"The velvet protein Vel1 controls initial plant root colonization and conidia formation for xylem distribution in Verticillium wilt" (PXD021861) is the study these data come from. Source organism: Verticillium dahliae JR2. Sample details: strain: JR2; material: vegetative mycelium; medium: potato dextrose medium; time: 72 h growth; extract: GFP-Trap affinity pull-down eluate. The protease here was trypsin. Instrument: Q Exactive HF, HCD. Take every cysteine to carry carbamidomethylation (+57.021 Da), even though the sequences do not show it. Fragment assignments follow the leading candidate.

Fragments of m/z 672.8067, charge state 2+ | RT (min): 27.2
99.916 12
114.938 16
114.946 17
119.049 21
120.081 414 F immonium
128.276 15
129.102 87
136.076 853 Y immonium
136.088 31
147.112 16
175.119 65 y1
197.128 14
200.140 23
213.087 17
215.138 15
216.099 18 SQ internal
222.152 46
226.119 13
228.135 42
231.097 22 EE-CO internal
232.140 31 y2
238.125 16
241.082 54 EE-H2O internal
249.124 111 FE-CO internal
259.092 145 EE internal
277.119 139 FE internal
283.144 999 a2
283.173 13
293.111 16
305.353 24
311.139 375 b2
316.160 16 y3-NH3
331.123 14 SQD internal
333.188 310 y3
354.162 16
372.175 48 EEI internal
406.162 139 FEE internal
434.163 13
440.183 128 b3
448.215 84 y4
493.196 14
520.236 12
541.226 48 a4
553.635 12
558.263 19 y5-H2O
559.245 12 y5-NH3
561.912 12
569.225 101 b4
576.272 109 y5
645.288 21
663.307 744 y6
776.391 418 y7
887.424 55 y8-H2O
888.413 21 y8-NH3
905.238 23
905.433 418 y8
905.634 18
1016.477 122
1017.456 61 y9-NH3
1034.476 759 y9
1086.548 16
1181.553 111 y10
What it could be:
* YFEEISQDTGR, probability 99%
Mods: none | Molecular formula: C58H85N15O22 | Calculated monoisotopic mass: 1343.5994 Da | Precursor error: -0.4 ppm | Backbone bonds with an ion: 10 of 10 | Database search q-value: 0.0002 | Observed mass: 1343.599 Da | Order not shown by the fragments: none